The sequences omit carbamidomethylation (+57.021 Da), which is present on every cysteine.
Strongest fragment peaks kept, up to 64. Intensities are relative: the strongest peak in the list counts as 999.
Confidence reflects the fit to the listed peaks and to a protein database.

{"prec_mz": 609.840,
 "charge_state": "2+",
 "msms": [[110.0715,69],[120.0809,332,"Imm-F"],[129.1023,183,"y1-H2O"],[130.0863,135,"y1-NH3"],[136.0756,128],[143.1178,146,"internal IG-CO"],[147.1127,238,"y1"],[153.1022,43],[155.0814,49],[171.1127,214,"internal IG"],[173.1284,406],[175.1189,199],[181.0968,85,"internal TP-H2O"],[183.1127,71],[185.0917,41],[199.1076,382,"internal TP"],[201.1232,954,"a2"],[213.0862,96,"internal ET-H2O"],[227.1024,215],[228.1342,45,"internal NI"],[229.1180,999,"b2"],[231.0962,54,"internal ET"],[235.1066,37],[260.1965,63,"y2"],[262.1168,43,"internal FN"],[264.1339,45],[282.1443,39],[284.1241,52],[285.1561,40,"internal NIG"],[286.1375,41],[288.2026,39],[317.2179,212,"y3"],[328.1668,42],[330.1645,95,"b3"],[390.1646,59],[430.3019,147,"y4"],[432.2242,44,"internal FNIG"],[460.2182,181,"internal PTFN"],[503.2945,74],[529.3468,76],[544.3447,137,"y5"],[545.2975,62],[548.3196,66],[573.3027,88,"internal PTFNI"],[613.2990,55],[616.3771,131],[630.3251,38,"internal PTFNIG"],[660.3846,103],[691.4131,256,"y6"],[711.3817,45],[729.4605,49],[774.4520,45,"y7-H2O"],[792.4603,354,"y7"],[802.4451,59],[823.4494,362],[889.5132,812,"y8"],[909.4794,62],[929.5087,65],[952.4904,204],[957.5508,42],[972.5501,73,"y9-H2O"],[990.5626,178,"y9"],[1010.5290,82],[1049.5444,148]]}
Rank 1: VETPTFNIGLK
Reliability: 99%
Molecular formula: C56H91N13O17
Calculated monoisotopic mass: 1217.6656 Da
Bond coverage: 9 of 10
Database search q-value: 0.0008
Measured neutral mass: 1217.665 Da

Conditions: Organisms in this study: Spodoptera frugiperda and Trichoplusia ni. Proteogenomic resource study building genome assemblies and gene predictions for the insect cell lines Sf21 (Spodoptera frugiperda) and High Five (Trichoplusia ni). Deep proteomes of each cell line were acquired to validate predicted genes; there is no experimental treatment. The sample: strain: Sf21; material: cells; extract: tryptic peptides, high pH reversed-phase prefractionated; method: MaxQuant Andromeda peak list, HCD FTMS. Proteolytic enzyme: trypsin. Fragment peaks have been charge-reduced to 1+ wherever their charge could be determined.